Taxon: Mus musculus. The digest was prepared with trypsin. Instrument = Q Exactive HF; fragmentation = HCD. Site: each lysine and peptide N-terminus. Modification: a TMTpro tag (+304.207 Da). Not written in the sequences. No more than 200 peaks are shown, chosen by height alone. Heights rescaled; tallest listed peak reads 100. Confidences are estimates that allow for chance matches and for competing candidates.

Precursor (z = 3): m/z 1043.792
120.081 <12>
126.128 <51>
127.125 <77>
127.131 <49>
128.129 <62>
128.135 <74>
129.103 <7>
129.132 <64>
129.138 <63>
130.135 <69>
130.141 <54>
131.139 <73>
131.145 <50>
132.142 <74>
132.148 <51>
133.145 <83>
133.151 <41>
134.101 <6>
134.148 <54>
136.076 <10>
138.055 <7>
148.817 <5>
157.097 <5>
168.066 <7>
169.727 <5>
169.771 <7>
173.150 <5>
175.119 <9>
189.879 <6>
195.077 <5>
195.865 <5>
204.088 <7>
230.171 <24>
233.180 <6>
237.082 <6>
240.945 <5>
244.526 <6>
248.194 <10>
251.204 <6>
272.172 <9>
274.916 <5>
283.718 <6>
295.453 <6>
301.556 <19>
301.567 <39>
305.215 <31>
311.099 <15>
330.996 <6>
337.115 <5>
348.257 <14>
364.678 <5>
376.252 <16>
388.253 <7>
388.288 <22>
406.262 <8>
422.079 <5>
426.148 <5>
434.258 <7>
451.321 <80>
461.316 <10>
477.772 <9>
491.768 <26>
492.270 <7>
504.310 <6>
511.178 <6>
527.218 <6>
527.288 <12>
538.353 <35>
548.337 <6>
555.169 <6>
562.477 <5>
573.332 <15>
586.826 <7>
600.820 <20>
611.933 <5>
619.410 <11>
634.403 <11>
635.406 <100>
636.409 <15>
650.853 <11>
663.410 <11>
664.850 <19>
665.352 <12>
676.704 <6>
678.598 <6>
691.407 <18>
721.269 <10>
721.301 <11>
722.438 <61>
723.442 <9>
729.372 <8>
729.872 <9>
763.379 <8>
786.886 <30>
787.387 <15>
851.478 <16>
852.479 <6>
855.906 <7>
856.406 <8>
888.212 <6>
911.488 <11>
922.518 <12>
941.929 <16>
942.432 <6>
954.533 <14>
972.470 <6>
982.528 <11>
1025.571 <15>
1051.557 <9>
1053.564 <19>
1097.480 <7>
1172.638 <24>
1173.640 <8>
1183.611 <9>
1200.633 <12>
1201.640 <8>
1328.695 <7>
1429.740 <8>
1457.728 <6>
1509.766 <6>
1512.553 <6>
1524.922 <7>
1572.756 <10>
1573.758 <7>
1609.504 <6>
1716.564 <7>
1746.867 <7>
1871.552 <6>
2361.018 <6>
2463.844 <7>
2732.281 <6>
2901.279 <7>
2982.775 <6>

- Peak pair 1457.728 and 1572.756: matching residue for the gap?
  The observed gap, 115.028, agrees with the residue mass of aspartate (D), 115.027.

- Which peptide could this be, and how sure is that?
  RTEGYAAFQEDS[+79.9663]S[+79.9663]GDEAESPSK
Reliability: firm

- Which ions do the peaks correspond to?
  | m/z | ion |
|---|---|
| 635.406 | y3 |
| 133.145 | reporter ion |
| 451.321 | y1 |
| 127.125 | reporter ion |
| 128.135 | reporter ion |
| 132.142 | reporter ion |
| 131.139 | reporter ion |
| 130.135 | reporter ion |
| 129.132 | reporter ion |
| 129.138 | reporter ion |
| 128.129 | reporter ion |
| 722.438 | y4 |
| 134.148 | reporter ion |
| 130.141 | reporter ion |
| 132.148 | reporter ion |
| 126.128 | reporter ion |
| 131.145 | reporter ion |
| 127.131 | reporter ion |
| 133.151 | reporter ion |
| 538.353 | y2 |
| 305.215 | whole tag |
| 786.886 | b11++ |
| 491.768 | b6++ |
| 1172.638 | a8 |
| 600.820 | b8++ |
| 664.850 | b9++ |
| 1053.564 | b7 |
| 691.407 | b3 |
| 851.478 | y5 |
| 636.409 | y3 isotope |
| 1025.571 | a7 |
| 787.387 | b11++ isotope |
| 954.533 | a6 |
| 665.352 | b9++ isotope |
| 1200.633 | b8 |
| 527.288 | b7++ |
| 922.518 | y6 |
| 120.081 | Imm-F |
| 663.410 | a3 |
| 982.528 | b6 |
| 911.488 | b5 |
| 461.316 | b1 |
| 1572.756 | b11 |
| 136.076 | Imm-Y |
| 1051.557 | y7 |
| 1183.611 | b8-NH3 |
| 723.442 | y4 isotope |
| 729.872 | b10++ isotope |
| 1201.640 | b8 isotope |
| 1429.740 | a10 |
| 729.372 | b10++ |
| 1173.640 | a8 isotope |
| 492.270 | b6++ isotope |
| 1573.758 | b11 isotope |
| 1328.695 | b9 |
| 1457.728 | b10 |
| 852.479 | y5 isotope |

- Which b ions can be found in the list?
  b1, b3, b5, b6, b7, b8, b9, b10 and b11.